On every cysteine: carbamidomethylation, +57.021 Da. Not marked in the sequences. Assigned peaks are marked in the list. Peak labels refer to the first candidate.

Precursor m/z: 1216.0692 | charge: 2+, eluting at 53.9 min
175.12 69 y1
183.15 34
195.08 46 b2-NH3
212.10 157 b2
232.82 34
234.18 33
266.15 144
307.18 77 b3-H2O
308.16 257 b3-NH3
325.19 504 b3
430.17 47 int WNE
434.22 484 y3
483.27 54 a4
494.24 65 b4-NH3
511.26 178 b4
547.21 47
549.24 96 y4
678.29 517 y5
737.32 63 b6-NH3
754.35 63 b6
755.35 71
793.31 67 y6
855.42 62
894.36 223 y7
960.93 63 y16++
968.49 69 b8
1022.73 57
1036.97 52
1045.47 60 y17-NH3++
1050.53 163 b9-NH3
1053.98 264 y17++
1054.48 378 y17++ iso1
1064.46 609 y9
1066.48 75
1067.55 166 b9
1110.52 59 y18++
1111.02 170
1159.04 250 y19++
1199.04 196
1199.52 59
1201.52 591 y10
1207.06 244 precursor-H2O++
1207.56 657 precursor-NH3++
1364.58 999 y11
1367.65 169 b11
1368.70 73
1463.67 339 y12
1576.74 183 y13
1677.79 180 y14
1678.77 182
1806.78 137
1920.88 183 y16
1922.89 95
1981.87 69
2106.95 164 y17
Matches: {"NPIWNETLVYHGITDEDMQR": 0.99}
PTMs: none; Calculated mass: 2430.1274 Da; Matched intensity: 85%; From protein: Rabphilin-3A (RPH3A, Q9Y2J0); Location: 456-475; Organism: Homo sapiens; Order not shown by the fragments: N5-E6, G12-I13, M18-Q19

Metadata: Organism: Homo sapiens. Digestion was done with trypsin. Which fragmentation method? HCD.